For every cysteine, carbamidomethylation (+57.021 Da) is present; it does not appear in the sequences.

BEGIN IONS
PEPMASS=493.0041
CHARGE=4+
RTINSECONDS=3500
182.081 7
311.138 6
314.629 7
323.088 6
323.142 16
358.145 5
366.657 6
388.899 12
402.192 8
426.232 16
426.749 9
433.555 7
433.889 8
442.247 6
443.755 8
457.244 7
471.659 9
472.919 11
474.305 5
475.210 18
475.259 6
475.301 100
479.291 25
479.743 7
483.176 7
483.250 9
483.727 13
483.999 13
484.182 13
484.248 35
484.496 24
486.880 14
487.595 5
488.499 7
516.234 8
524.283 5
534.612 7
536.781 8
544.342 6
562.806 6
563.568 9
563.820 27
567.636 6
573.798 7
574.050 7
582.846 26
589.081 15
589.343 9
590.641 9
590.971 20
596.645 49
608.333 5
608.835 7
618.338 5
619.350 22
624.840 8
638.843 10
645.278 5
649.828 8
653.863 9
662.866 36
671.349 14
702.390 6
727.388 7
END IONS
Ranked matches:
#1 RNMNESLKVPEFRVSY - firm, 99%
Precursor error: -0.7 ppm | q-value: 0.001 | Protein: Dihydrolipoamide acetyltransferase component of pyruvate dehydrogenase complex (CHLRE_03g158900v5, A0A2K3DW88) | Residues: 285-300 | Protein's organism: Chlamydomonas reinhardtii | Precursor neutral mass: 1967.987 Da | Specificity: one end was not made by the enzyme | Order taken from the database: R1-M3, K8-V9, P10-E11
What each peak is:
y1: 182.081
b5-NH3²⁺: 314.629
b5²⁺: 323.142
b6-NH3²⁺: 358.145
b6²⁺: 366.657
b3: 402.192
b11³⁺: 433.555
b11³⁺+i: 433.889
y11³⁺: 442.247
prec-H2O⁴⁺: 488.499
b4: 516.234
y4: 524.283
b13³⁺: 534.612
b9²⁺: 536.781
y9²⁺: 562.806
b14³⁺: 567.636
b15³⁺: 596.645
y10²⁺: 619.350
b5: 645.278
b11²⁺: 649.828
y11-H2O²⁺: 653.863
y11²⁺: 662.866
y5: 671.349
y12²⁺: 727.388

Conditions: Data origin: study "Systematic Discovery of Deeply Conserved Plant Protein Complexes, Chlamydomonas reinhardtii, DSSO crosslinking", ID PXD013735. Taxonomy: Chlamydomonas reinhardtii. Co-fractionation and crosslinking mass spectrometry to discover conserved protein complexes in Chlamydomonas reinhardtii. A native cell extract was separated by size exclusion chromatography. Each fraction was crosslinked with DSSO and digested with trypsin or chymotrypsin, and each digest was run twice. The sample: run type: fraction series; strain: UTEX 90; material: whole-cell native extract; treatment: DSSO crosslinking (0.5 mM, 1 hour); extract: size exclusion chromatography fraction of native extract; fraction: SEC fraction 15. Digestion protease: chymotrypsin. Fragmentation: CID; instrument: Orbitrap Fusion Lumos.